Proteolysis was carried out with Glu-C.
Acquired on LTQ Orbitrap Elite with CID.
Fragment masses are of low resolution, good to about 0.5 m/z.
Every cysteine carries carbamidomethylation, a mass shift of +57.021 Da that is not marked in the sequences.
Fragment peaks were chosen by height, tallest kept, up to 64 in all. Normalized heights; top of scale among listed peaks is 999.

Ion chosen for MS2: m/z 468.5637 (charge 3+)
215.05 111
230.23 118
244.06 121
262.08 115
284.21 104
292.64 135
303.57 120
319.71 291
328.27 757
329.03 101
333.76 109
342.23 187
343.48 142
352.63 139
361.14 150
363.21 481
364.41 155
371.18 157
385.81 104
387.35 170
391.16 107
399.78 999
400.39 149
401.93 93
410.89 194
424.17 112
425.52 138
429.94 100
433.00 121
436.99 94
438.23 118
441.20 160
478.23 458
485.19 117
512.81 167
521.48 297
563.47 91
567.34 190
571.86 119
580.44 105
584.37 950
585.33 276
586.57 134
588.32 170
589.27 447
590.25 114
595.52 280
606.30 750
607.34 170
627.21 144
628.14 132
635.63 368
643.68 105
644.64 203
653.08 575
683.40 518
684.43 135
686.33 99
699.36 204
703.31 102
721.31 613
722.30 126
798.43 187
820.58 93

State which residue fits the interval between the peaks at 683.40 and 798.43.
Gap 115.03: aspartate (D), residue mass 115.03.

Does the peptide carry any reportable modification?
No modification to report.

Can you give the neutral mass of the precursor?
Mass (neutral) 1402.669 Da, computed as (m/z − 1.00728) × 3.

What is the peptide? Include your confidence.
#1 VDRVNVDQDTKD (99%)

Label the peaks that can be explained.
262.08: y2; 363.21: y3; 478.23: y4; 606.30: y5; 721.31: y6; 361.14: y6++; 410.89: y7++; 595.52: y10++; 653.08: y11++; 215.05: b2; 371.18: b3; 584.37: b5; 292.64: b5++; 683.40: b6; 342.23: b6++; 798.43: b7; 399.78: b7++; 521.48: b9++; 571.86: b10++; 635.63: b11++; 588.32: y5-H2O; 589.27: y5-NH3; 567.34: b5-NH3; 364.41: y3 isotope; 585.33: b5 isotope; 590.25: y5-NH3 isotope; 607.34: y5 isotope; 684.43: b6 isotope; 722.30: y6 isotope

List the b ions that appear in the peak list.
b2, b3, b5, b6, b7, b9, b10 and b11.